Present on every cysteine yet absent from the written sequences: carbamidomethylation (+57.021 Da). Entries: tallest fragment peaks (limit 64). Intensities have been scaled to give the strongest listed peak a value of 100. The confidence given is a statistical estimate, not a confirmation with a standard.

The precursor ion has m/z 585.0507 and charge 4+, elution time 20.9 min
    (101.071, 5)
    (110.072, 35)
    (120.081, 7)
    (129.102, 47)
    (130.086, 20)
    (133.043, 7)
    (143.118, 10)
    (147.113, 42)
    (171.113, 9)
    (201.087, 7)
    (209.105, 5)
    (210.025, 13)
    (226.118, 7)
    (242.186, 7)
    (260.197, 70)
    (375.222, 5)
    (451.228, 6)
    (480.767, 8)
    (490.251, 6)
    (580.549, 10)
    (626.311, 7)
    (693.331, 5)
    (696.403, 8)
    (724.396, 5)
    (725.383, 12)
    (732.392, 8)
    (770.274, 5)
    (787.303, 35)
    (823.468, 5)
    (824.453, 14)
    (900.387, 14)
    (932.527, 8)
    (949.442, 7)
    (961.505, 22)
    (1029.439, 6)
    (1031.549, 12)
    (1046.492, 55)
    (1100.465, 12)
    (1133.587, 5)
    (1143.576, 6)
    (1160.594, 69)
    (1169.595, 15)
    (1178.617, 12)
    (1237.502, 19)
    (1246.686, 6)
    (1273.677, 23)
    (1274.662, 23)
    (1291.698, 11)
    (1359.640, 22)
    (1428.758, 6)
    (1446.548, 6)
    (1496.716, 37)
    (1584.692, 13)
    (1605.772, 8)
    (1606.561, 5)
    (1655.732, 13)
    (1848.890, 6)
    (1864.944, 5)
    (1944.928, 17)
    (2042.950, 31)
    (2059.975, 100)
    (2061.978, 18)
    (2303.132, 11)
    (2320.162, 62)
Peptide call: QTDKGLVVHAELPGCNKDDIK 0.99
Calculated monoisotopic mass: 2336.1794 Da | Error: -2.5 ppm | Bond coverage: 11 of 20 | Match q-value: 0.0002 | Organism: Acanthamoeba castellanii | Precursor neutral mass: 2336.174 Da
What each peak is:
- 101.071: a1
- 110.072: imm H
- 129.102: y1-H2O
- 130.086: y1-NH3
- 133.043: imm C(cam)
- 143.118: GL-CO internal
- 147.113: y1
- 171.113: GL internal
- 201.087: AE internal
- 209.105: HA internal
- 242.186: y2-H2O
- 260.197: y2
- 375.222: y3
- 451.228: HAEL internal
- 480.767: b9-H2O²⁺
- 490.251: y4
- 580.549: precursor-H2O⁴⁺
- 626.311: b6-NH3
- 693.331: b19³⁺
- 724.396: b7-H2O
- 725.383: b7-NH3
- 732.392: y6
- 823.468: b8-H2O
- 824.453: b8-NH3
- 949.442: y8
- 961.505: b9-NH3
- 1031.549: b10-H2O
- 1046.492: y9
- 1160.594: b11-H2O
- 1178.617: b11
- 1273.677: b12-H2O
- 1274.662: b12-NH3
- 1291.698: b12
- 1359.640: y12
- 1428.758: b14-NH3
- 1496.716: y13
- 1864.944: y17
- 2059.975: b19-H2O

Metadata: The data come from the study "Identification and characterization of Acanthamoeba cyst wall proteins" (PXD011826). Sampled organism(s): Acanthamoeba castellanii str. Neff. Experimental condition: strain: Neff; material: purified mature cyst walls. Protease for the digest: trypsin.